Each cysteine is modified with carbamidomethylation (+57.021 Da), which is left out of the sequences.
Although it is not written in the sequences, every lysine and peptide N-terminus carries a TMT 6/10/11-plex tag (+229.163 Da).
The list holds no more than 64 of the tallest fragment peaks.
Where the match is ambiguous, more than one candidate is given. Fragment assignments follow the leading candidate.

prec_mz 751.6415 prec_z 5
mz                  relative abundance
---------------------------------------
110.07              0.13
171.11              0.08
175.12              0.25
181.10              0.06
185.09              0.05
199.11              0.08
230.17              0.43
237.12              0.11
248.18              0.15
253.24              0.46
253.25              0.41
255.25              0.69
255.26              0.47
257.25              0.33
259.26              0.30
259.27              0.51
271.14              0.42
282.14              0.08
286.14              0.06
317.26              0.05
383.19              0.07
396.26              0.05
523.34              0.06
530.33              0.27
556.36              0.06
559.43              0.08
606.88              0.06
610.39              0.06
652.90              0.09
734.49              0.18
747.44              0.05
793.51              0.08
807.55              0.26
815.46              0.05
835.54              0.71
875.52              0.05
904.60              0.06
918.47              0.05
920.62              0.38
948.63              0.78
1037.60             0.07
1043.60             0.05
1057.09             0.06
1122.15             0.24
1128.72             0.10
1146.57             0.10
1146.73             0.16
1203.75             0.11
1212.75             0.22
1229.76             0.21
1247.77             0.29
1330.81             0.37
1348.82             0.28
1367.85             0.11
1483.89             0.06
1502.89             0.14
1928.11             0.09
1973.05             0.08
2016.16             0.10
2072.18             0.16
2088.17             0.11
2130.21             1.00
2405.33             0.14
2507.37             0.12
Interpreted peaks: 175.12 = y1 +R, 530.33 = y4 +IIE, 1212.75 = y8, 606.88 = y8(2+), 2016.16 = y13, 2130.21 = y15 +GG, 1122.15 = y16(2+) +I, 734.49 = b2 +KF, 835.54 = b3 +T, 948.63 = b4 +L, 523.34 = b5(2+) +P, 1146.73 = b6 +T, 1247.77 = b7 +T, 1348.82 = b8 +T, 1057.09 = y15-NH3(2+), 1128.72 = b6-H2O, 1229.76 = b7-H2O, 1330.81 = b8-H2O, 747.44 = b9-H2O(2+), 559.43 = a1, 807.55 = a3, 171.11 = int IG, 181.10 = int PT-H2O, 199.11 = int PT, 230.17 = intact tag
First choice: KFTLPTTTYIGGSETEKPLKDIIER (confidence 0.99)
Modifications: only the fixed ones; Precursor mass error: -0.8 ppm; Explained intensity: 49%; Backbone bonds with an ion: 13 of 24; From protein: 2-oxoglutarate dehydrogenase, mitochondrial (MGAL_10B090584, A0A8B6D0A9); Protein positions: 160-184; Precursor neutral mass: 3753.171 Da

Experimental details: The origin of the sample is Mytilus galloprovincialis. Conditions of this sample: material: oocytes; multiplexed conditions: seawater control, DMSO 1.5 M, ethylene glycol 1.5 M, each cryoprotectant with flash freezing or monitored slow freezing; fraction: 7. For digestion, trypsin was used. Instrument for these spectra: LTQ Orbitrap Elite.